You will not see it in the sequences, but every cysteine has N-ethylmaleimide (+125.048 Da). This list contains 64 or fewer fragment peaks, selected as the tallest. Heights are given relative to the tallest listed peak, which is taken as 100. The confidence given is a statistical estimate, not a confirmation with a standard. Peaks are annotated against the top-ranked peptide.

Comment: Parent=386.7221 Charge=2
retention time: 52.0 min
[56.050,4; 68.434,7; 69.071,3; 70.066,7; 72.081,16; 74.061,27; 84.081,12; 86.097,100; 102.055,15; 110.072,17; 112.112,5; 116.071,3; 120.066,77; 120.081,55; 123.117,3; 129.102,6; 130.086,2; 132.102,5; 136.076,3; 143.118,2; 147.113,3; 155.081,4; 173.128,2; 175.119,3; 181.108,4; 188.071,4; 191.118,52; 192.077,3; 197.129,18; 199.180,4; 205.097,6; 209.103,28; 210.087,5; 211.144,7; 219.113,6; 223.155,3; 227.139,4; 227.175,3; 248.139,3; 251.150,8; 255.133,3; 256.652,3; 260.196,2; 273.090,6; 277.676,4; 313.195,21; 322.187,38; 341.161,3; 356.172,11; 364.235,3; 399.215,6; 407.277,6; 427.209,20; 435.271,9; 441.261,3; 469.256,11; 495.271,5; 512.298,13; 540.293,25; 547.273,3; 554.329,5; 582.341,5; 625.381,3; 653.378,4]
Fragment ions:
m/z 74.061: imm(T)
m/z 86.097: imm(L/I)
m/z 102.055: y1-H2O
m/z 110.072: imm(H)
m/z 120.066: y1
m/z 120.081: imm(F)
m/z 181.108: internal AH-CO
m/z 191.118: a2
m/z 199.180: internal LI-CO
m/z 209.103: internal AH
m/z 219.113: b2
m/z 223.155: internal HL-CO
m/z 227.175: internal LI
m/z 251.150: internal HL
m/z 322.187: internal AHL
m/z 356.172: internal FAH
m/z 364.235: internal HLI
m/z 399.215: a4
m/z 427.209: b4
m/z 435.271: internal AHLI
m/z 469.256: internal FAHL
m/z 512.298: a5
m/z 540.293: b5
m/z 554.329: y5
m/z 625.381: a6
m/z 653.378: b6
Candidates, best first:
- AFAHLIT (confidence 80%)
- another sequence or form (confidence 20%)
Precursor neutral mass: 771.430 Da

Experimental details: Sample: Caenorhabditis elegans. The sample: material: whole worms; genotype: wild type; time: day 5 of adulthood; extract: diGly (K-ε-GG) peptide enrichment; treatment: vector RNAi (control). Digest: trypsin. Instrument used: Q Exactive HF. Fragmentation used: HCD.